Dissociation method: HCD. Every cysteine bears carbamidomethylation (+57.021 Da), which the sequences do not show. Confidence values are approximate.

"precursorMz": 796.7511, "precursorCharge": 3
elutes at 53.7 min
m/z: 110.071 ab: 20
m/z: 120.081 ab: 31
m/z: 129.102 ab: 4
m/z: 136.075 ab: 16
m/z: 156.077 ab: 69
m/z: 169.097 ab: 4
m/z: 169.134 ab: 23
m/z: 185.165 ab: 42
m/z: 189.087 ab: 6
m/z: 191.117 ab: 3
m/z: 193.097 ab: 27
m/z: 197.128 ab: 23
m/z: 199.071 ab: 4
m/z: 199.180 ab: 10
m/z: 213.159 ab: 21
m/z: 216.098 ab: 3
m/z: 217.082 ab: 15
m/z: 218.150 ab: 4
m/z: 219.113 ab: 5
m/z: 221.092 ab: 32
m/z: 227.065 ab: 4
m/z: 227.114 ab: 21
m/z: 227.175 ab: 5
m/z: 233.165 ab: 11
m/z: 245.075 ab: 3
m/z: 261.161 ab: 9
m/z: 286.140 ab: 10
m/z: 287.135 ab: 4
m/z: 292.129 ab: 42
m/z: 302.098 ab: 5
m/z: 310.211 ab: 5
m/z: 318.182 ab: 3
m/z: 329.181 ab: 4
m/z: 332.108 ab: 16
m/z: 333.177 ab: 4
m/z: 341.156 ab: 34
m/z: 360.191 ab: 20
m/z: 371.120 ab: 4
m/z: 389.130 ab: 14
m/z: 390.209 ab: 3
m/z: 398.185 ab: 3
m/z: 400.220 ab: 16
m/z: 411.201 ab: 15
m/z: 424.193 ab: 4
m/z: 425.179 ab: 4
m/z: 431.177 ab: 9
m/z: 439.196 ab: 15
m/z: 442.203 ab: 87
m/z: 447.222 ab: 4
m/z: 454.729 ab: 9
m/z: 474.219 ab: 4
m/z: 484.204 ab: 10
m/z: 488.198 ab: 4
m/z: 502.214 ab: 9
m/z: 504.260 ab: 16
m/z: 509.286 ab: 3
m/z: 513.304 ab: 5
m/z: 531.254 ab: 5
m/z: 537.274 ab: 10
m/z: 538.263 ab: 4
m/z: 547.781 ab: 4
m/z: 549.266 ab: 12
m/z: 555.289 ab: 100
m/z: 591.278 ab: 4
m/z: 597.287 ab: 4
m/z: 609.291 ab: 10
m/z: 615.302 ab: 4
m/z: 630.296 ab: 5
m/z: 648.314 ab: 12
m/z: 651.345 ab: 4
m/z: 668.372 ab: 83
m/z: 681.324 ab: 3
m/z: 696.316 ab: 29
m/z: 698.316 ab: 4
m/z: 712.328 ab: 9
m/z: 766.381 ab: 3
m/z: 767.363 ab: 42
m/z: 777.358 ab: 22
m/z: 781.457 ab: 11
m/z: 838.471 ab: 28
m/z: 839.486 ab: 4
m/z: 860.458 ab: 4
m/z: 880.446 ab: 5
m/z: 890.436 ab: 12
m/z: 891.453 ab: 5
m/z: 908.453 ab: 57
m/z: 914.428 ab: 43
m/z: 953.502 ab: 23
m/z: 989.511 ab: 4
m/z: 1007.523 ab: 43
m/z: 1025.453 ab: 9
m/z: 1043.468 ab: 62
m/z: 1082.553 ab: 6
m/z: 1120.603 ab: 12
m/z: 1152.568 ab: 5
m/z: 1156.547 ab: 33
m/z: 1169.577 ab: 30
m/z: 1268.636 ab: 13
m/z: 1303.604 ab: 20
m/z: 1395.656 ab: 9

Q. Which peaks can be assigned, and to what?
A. [(110.071, "immonium H"), (120.081, "immonium F"), (136.075, "immonium Y"), (156.077, "y1"), (169.134, "internal VP-28"), (185.165, "a2"), (189.087, "internal SE-28"), (197.128, "internal VP"), (199.071, "internal SE-18"), (199.180, "internal LI-28"), (213.159, "b2"), (216.098, "internal TN"), (217.082, "internal SE"), (227.065, "internal ED-18"), (227.114, "y2"), (227.175, "internal LI"), (233.165, "internal FI-28"), (245.075, "internal ED"), (261.161, "internal FI"), (286.140, "internal DGL"), (287.135, "internal TNA"), (292.129, "internal SGF"), (302.098, "internal EDG"), (310.211, "b3"), (318.182, "internal GFI"), (329.181, "internal ITN"), (332.108, "internal SED"), (341.156, "y3"), (360.191, "internal PVY"), (389.130, "internal SEDG"), (400.220, "internal ITNA"), (424.193, "y4-18"), (425.179, "y4-17"), (431.177, "internal VSED"), (442.203, "y4"), (447.222, "internal PVYS"), (537.274, "y5-18"), (538.263, "y5-17"), (555.289, "y5"), (591.278, "internal PVYSGS"), (651.345, "y6-17"), (668.372, "y6"), (781.457, "y7"), (838.471, "y8"), (860.458, "b9"), (953.502, "y9"), (989.511, "b10-18"), (1007.523, "b10"), (1082.553, "y10"), (1120.603, "b11"), (1169.577, "y11"), (1268.636, "y12")]

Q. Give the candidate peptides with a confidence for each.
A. LVPVYSGSGFIVSEDGLIITNAH (confidence 0.99)

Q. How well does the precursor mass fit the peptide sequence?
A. -2.4 ppm, based on a calculated m/z of 796.7530.